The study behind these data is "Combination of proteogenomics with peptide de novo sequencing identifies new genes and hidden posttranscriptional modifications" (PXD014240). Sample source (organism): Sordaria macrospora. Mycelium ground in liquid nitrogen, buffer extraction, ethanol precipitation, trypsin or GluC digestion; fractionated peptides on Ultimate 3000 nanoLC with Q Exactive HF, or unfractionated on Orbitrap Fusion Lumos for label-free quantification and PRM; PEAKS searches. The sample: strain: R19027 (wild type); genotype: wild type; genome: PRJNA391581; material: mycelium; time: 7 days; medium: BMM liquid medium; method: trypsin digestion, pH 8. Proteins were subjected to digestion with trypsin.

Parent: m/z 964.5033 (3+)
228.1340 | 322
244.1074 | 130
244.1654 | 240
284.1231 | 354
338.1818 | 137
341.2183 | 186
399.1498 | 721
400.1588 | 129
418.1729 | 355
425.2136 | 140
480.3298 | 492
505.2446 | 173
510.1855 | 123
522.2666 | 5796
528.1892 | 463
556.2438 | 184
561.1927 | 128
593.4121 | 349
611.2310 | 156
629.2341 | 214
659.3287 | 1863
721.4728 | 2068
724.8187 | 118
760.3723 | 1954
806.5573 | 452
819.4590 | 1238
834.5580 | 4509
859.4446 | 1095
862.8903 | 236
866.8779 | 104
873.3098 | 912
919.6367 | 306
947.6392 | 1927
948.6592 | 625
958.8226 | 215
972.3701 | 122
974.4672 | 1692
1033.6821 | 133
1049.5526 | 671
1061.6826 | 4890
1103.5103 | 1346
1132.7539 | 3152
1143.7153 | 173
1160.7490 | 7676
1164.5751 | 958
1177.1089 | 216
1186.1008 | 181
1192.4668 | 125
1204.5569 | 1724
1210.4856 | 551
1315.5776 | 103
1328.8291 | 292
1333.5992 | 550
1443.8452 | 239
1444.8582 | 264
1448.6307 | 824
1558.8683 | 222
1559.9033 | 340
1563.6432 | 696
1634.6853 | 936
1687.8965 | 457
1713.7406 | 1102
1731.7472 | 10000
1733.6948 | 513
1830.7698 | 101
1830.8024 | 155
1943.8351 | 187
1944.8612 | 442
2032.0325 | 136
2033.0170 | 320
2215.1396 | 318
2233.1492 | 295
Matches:
#1 RPLILQLINVPADDETEDVTHPSYR (firm)
Mods: none
Chemical formula: C127H203N35O42
Calculated monoisotopic mass: 2890.4825 Da
Precursor error: +1.9 ppm
Source protein: dynamin GTPase (SMACR_08468, A0A8S8ZH50)
Assigned peaks:
228.1340	IN internal
284.1231	PAD internal
338.1818	y2
341.2183	LIN internal
399.1498	PADD internal
425.2136	y3
480.3298	b4
505.2446	y4-NH3
522.2666	y4
528.1892	PADDE internal
593.4121	b5
659.3287	y5
721.4728	b6
724.8187	y12++
760.3723	y6
806.5573	a7
834.5580	b7
859.4446	y7
947.6392	b8
958.8226	prec-NH3+++
974.4672	y8
1033.6821	a9
1061.6826	b9
1103.5103	y9
1132.7539	a10
1143.7153	b10-NH3
1160.7490	b10
1177.1089	b21-NH3++
1204.5569	y10
1315.5776	y11-H2O
1328.8291	b12
1333.5992	y11
1443.8452	b13
1444.8582	b13 M+1
1448.6307	y12
1558.8683	b14
1563.6432	y13
1634.6853	y14
1713.7406	y15-H2O
1731.7472	y15
1830.8024	y16
1944.8612	y17
2033.0170	b18
2215.1396	b20-H2O
2233.1492	b20